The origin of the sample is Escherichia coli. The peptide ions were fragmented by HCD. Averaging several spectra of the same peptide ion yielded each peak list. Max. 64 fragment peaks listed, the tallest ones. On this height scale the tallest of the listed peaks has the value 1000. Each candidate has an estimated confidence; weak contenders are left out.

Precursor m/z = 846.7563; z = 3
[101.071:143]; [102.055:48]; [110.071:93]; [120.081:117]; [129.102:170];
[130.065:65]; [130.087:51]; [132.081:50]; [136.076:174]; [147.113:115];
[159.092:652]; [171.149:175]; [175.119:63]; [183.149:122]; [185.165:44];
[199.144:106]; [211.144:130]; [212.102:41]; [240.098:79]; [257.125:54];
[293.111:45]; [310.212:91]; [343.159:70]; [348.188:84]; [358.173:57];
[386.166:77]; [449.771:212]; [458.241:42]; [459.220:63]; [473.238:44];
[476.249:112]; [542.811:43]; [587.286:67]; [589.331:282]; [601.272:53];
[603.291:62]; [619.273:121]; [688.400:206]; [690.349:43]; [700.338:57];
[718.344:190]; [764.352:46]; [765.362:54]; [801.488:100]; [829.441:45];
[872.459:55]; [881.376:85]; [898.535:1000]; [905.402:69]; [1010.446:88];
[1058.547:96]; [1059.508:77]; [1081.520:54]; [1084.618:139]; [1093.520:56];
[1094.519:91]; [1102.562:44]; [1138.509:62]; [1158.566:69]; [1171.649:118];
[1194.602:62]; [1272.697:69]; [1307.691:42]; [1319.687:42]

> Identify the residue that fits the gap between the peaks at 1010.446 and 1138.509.
Here the gap is 128.063, a match for glutamine (Q) with its residue mass of 128.059.

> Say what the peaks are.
{"147.113": "y1 +K", "348.188": "y3 +NS", "476.249": "y4 +Q", "589.331": "y5 +L", "688.400": "y6 +V", "801.488": "y7 +L", "898.535": "y8 +P", "449.771": "y8 2+", "1084.618": "y9 +W", "542.811": "y9 2+", "1171.649": "y10 +S", "1272.697": "y11 +T", "199.144": "b2 +VV", "619.273": "b6", "718.344": "b7 +V", "1010.446": "b9 +YE", "1138.509": "b10 +Q", "129.102": "y1-H2O", "130.087": "y1-NH3", "458.241": "y4-H2O", "459.220": "y4-NH3", "700.338": "b7-H2O", "171.149": "a2", "690.349": "a7", "183.149": "int(PL-CO)", "211.144": "int(PL)", "257.125": "int(QQ)", "293.111": "int(YE)", "310.212": "int(PLV)", "358.173": "int(QQT)", "386.166": "int(EQQ)", "101.071": "Q immonium", "102.055": "E immonium", "136.076": "Y immonium", "159.092": "W immonium"}

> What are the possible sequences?
1. VVGSM[Oxidation]EVYEQQTSWPLVLQNSK - high, 99%

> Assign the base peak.
The ion y8 accounts for m/z 898.535: the last 8 residues (PLVLQNSK), charge 1+.